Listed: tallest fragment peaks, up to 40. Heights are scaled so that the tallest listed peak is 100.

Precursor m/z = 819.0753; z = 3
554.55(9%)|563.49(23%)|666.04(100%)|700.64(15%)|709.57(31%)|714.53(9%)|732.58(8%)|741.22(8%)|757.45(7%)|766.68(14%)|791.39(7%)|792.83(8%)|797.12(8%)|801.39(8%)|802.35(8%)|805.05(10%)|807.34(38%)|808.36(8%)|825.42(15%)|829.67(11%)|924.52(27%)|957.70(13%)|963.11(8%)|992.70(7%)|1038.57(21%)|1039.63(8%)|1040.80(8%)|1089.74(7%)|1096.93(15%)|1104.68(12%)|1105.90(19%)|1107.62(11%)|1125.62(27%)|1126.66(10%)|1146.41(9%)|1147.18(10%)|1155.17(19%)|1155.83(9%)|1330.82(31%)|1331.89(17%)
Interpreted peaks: 714.53 y6, 829.67 y7, 957.70 y8, 1104.68 y9, 1330.82 y11, 666.04 y11^2, 709.57 y12^2, 766.68 y13^2, 825.42 b6, 924.52 b7, 1038.57 b8, 1125.62 b9, 563.49 b9^2, 992.70 b16^2, 1105.90 b18^2, 1155.17 b19^2, 700.64 y12-18^2, 757.45 y13-18^2, 1107.62 b9-18, 805.05 b13-18^2, 807.34 b6-18 or y14-18^2, 1039.63 b8 isotope, 1126.66 b9 isotope, 1331.89 y11 isotope
Rank 1: RDYEFNVNSPEFQDLELLVK
Certainty: confident, 99%
Also possible: none in contention
Mods: none
Monoisotopic mass: 2454.2067 Da
Error: -1.1 ppm
Intensity explained: 78%
Bond coverage: 11 of 19
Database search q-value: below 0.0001
Order not fixed by the main ion series: R1-N6, P10-E11, L15-E16

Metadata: The specimen is from Staphylococcus aureus subsp. aureus str. Newman. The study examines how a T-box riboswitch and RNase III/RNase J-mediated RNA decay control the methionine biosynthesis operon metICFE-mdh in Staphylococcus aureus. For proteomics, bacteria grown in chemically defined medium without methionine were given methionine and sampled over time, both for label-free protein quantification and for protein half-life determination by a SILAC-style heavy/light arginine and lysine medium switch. The sample: strain: Newman; material: cells; medium: chemically defined medium without methionine; treatment: methionine addition after methionine deprivation; dose: 10 mM methionine; time: 60 min after methionine addition; method: Orbitrap Elite, label-free. Digestion enzyme: trypsin. How were the ions fragmented? By CID. Fragment tolerance: 0.5 m/z.